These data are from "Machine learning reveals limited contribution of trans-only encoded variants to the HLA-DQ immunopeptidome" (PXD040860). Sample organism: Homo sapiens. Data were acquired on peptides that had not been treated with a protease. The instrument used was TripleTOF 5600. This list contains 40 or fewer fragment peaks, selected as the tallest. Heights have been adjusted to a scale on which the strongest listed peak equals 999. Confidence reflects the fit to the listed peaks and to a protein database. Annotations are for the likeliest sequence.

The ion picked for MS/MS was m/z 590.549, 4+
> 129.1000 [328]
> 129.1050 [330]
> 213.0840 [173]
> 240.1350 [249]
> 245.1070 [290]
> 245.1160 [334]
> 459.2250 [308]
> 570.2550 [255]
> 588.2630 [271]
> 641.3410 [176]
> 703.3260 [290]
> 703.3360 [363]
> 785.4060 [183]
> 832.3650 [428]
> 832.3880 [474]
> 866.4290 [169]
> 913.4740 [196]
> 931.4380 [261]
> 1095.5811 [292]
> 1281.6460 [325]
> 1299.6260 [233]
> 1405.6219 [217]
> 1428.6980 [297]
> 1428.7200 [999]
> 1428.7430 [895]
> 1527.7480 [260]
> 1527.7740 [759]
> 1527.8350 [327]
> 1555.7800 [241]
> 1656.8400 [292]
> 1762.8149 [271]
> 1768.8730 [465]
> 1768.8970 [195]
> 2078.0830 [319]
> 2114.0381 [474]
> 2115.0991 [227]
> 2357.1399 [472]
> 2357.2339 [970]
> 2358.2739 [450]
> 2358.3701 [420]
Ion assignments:
1428.7200  b12+
1527.7740  b13+
832.3650  y7+
245.1160  y2+
1281.6460  b11+
1095.5811  b10+
1656.8400  b14+
703.3260  y6+
931.4380  y8+
Putative peptide: KGSGSKHLHYWFVESQKDPE
Conf.: high
PTMs: none | Molecular formula: C107H155N29O32 | Calculated mass: 2358.1393 Da | Share of listed intensity explained: 27% | Bond coverage: 6 of 19 | From protein: Lysosomal protective protein (CTSA, P10619) | Position in protein: 55-74 | Taxon: Homo sapiens | Neutral mass: 2358.167 Da | Residues whose order the peaks leave open: K1-Y10, S15-D18, P19-E20